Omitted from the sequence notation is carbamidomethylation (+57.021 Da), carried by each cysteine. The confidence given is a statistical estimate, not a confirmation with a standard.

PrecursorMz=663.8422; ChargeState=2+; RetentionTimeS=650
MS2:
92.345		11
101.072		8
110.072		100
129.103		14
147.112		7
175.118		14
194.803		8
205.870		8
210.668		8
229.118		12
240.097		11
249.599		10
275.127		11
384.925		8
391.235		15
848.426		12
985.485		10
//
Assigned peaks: y(1)+ +K at 147.112, y(3)+ +PF at 391.235, y(7)+ at 848.426, y(8)+ +H at 985.485, b(2)+ +EV at 229.118, y(1)-H2O+ at 129.103, imm. Q at 101.072, imm. H at 110.072
Matches:
* EVIHNQNTPFK 99%
Elemental formula: C59H91N17O18
Monoisotopic mass: 1325.6728 Da
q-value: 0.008
Order not fixed by the main ion series: E1-V2, N5-T8, P9-F10

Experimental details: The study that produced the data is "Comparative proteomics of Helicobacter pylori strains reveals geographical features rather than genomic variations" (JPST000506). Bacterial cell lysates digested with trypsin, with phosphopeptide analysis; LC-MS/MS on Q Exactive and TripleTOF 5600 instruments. The sample: organism: Helicobacter pylori. The sample was digested using trypsin.